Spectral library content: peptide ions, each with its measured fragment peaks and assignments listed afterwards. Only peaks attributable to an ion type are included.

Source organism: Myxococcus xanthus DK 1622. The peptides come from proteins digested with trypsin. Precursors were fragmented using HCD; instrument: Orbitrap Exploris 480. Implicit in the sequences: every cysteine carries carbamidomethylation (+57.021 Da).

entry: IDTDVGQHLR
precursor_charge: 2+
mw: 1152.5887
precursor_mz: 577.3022
peakList:
- [610.343, 100, "y5"]
- [1040.514, 57, "y9"]
- [463.248, 55, "y8++"]
- [925.483, 54, "y8"]
- [709.410, 49, "y6"]
- [824.440, 36, "y7"]
- [520.761, 30, "y9++"]
- [568.296, 29, "p-H2O++"]
- [445.193, 19, "b4"]
- [355.207, 18, "y6++"]
- [511.757, 18, "y9-H2O++"]
- [425.261, 15, "y3"]
- [288.203, 13, "y2"]
- [332.110, 12, "int. DTD"]
- [454.240, 12, "y8-H2O++"]
- [553.321, 12, "y4"]
- [412.724, 9, "y7++"]
- [516.266, 8, "a5"]
- [431.180, 8, "int. DTDV"]
- [314.099, 7, "int. DTD-H2O"]
- [1023.503, 7, "y9-H2O M+1"]
- [330.167, 7, "b3"]
- [1022.508, 7, "y9-H2O"]
- [593.318, 6, "y5-NH3"]
- [312.160, 5, "b3-H2O"]
- [427.182, 5, "b4-H2O"]
- [305.674, 4, "y5++"]
- [271.177, 3, "y2-NH3"]
- [544.264, 3, "b5"]
- [285.156, 3, "int. VGQ"]
Reliability: confident